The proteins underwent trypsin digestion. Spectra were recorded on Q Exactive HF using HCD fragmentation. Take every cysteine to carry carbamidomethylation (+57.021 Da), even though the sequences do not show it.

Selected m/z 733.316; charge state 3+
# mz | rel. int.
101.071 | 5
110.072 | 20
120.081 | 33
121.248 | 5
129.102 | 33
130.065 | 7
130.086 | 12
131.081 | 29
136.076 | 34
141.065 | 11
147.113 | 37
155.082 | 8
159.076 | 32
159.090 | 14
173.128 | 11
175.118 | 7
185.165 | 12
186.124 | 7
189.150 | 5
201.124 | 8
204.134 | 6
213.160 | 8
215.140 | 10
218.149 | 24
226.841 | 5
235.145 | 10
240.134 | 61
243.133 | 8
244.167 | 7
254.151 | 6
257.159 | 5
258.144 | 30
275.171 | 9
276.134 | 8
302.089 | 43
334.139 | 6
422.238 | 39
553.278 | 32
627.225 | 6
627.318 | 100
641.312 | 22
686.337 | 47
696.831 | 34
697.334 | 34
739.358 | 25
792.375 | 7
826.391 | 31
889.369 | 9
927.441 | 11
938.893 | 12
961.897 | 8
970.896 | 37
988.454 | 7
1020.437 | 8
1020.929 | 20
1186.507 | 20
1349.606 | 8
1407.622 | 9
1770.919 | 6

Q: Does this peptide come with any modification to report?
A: The answer is yes: oxidation on M5.

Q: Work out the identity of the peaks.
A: 147.11 y_1, 275.17 y_2, 422.24 y_3, 553.28 y_4, 739.36 y_5, 826.39 y_6, 927.44 y_7, 1186.51 y_10, 889.37 y_15++, 970.90 y_16++, 1020.44 y_17++, 159.08 b_2, 258.14 b_3, 129.10 y_1-H2O, 130.09 y_1-NH3, 257.16 y_2-H2O, 961.90 y_16-H2O++, 141.07 b_2-H2O, 240.13 b_3-H2O, 131.08 a_2, 173.13 internal-TV-CO, 201.12 internal-TV, 276.13 internal-FQ, 101.07 Imm-Q, 110.07 Imm-H, 120.08 Imm-F, 136.08 Imm-Y, 159.09 Imm-W

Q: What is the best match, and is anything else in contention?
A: GTVYM(+15.99)SHGYGSDTSWMFQK (almost certain)

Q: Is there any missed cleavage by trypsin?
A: None present.

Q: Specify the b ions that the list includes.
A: b2 and b3.

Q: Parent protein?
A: Caffeoylshikimate esterase (CSE, Q9C942), residues 65 to 83 (other genes whose proteins hold it: 2).